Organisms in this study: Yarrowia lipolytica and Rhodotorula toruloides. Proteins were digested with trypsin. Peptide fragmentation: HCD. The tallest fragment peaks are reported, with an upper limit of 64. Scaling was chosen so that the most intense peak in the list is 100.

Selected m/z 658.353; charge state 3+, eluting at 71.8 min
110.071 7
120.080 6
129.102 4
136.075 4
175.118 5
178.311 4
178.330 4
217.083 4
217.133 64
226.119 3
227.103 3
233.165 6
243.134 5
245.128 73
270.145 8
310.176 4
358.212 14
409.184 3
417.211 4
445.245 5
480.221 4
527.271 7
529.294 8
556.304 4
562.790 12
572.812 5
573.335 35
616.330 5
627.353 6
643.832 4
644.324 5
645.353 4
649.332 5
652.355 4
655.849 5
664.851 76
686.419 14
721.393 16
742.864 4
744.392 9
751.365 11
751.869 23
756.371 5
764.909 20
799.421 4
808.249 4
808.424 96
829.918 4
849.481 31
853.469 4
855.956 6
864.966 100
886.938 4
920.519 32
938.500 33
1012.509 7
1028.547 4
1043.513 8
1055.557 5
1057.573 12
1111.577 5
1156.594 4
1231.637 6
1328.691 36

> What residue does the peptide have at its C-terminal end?
Arginine, written R.

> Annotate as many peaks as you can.
| m/z | ion |
|---|---|
| 175.118 | y1 +R |
| 573.335 | y5 |
| 686.419 | y6 +L |
| 849.481 | y7 +Y |
| 920.519 | y8 +A |
| 1057.573 | y9 +H |
| 529.294 | y9 2+ |
| 572.812 | y10 2+ +S |
| 1231.637 | y11 +S |
| 616.330 | y11 2+ |
| 1328.691 | y12 +P |
| 664.851 | y12 2+ |
| 721.393 | y13 2+ +L |
| 764.909 | y14 2+ +S |
| 808.424 | y15 2+ +S |
| 864.966 | y16 2+ +I |
| 938.500 | y17 2+ +F |
| 245.128 | b2 +PF |
| 358.212 | b3 +I |
| 445.245 | b4 +S |
| 527.271 | b10 2+ |
| 562.790 | b11 2+ +A |
| 644.324 | b12 2+ +Y |
| 556.304 | y5-NH3 |
| 655.849 | y12-H2O 2+ |
| 799.421 | y15-H2O 2+ |
| 855.956 | y16-H2O 2+ |
| 627.353 | b6-H2O |
| 217.133 | a2 |
| 652.355 | parent-H2O 3+ |
| 409.184 | PSSH internal |
| 480.221 | PSSHA internal |
| 110.071 | immonium H |
| 120.080 | immonium F |
| 136.075 | immonium Y |

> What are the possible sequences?
PFISSLPSSHAYLPSLTR
Estimated confidence: 0.99
Runners-up: none found

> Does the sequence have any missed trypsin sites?
It has none.